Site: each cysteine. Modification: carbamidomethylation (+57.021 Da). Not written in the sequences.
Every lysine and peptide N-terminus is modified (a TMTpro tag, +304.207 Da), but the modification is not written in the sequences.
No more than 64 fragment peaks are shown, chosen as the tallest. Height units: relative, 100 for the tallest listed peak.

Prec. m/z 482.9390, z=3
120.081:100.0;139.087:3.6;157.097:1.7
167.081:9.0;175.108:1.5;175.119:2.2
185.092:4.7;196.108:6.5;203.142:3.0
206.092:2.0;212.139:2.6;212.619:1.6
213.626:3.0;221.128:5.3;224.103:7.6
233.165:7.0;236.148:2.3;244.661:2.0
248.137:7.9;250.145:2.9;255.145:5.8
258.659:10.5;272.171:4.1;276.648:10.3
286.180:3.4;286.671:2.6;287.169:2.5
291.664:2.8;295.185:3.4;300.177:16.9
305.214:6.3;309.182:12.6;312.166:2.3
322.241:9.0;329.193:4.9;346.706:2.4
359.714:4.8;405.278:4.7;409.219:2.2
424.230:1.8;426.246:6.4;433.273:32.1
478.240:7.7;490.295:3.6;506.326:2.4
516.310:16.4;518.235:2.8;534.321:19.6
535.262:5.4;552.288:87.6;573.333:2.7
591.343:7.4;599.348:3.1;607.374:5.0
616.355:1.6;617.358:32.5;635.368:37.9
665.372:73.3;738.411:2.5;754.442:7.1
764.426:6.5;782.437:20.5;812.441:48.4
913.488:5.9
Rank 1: QTTFLGS[Dehydrated]PGPR
Probability: 0.90
Runners-up: none
Chemical formula: C59[13C]7H104N16[15N]2O18; Monoisotopic mass: 1445.7952 Da; Precursor error: +0.0 ppm; Cleavages seen: 10 of 10; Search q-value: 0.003; Protein match: Oxysterol-binding protein-related protein 5 (OSBPL5, Q9H0X9); Residues: 741-751; Organism: Homo sapiens
Labelled peaks: y1 175.12, y2 272.17, y3 329.19, y4 426.25, y4²⁺ 213.63, y5²⁺ 248.14, y6 552.29, y6²⁺ 276.65, y7 665.37, y8 812.44, y9 913.49, b1 433.27, b2 534.32, b3 635.37, b4 782.44, y2-NH3 255.15, y3-NH3 312.17, y4-NH3 409.22, y5-NH3 478.24, y6-NH3 535.26, b2-H2O 516.31, b3-H2O 617.36, b4-H2O 764.43, a1 405.28, a2 506.33, a3 607.37, a4 754.44, internal S[Dehydrated]P-CO 139.09, internal S[Dehydrated]P 167.08, internal GS[Dehydrated]P-H2O 206.09, internal GS[Dehydrated]P 224.10, F immonium 120.08, cleaved tag 305.21

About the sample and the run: Species of origin: Homo sapiens. Sample conditions: run type: fraction series; extract: Fe-NTA phosphopeptide enrichment; fraction: 12. Digestion was done with trypsin. Acquired on Orbitrap Ascend with HCD.